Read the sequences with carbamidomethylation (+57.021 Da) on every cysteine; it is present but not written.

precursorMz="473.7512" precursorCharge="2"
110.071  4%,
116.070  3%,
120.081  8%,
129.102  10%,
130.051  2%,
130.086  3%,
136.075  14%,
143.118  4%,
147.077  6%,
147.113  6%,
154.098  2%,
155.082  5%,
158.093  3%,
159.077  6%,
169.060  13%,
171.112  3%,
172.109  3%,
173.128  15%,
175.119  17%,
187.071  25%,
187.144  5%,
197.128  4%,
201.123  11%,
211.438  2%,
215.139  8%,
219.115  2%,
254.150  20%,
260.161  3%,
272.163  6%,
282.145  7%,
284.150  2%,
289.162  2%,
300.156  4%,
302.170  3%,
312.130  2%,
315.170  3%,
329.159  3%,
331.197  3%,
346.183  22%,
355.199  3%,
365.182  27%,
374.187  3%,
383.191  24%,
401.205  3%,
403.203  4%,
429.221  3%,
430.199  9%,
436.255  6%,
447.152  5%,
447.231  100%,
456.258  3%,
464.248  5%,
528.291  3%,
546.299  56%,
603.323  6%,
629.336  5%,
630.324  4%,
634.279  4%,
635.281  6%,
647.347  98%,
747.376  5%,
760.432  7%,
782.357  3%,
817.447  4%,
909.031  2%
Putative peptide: EGITVTGNR
Probability: 99%
Theoretical neutral mass: 945.4880 Da
Matched intensity: 72%
Bond coverage: 8 of 8
Protein: Guanylate-binding protein 6 (GBP6, Q6ZN66)
Species: Homo sapiens
Peak assignments:
175.119 y_1
289.162 y_2
346.183 y_3
447.231 y_4
546.299 y_5
647.347 y_6
760.432 y_7
817.447 y_8
187.071 b_2
300.156 b_3
401.205 b_4
158.093 y_1-NH3
329.159 y_3-NH3
429.221 y_4-H2O
528.291 y_5-H2O
629.336 y_6-H2O
630.324 y_6-NH3
315.170 y_6-H2O++
169.060 b_2-H2O
282.145 b_3-H2O
383.191 b_4-H2O
159.077 a_2
272.163 a_3
143.118 internal GI-CO
171.112 internal GI
173.128 internal TV-CO
187.144 internal IT-CO
197.128 internal IT-H2O
201.123 internal TV
215.139 internal IT
302.170 internal TVT

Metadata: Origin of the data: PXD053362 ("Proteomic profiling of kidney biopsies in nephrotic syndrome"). Species sampled: Homo sapiens. The sample: material: laser-microdissected kidney biopsy tissue (FFPE); clinical group: idiopathic nephrotic syndrome. Protease for the digest: trypsin. Setup: Orbitrap Exploris 480, HCD.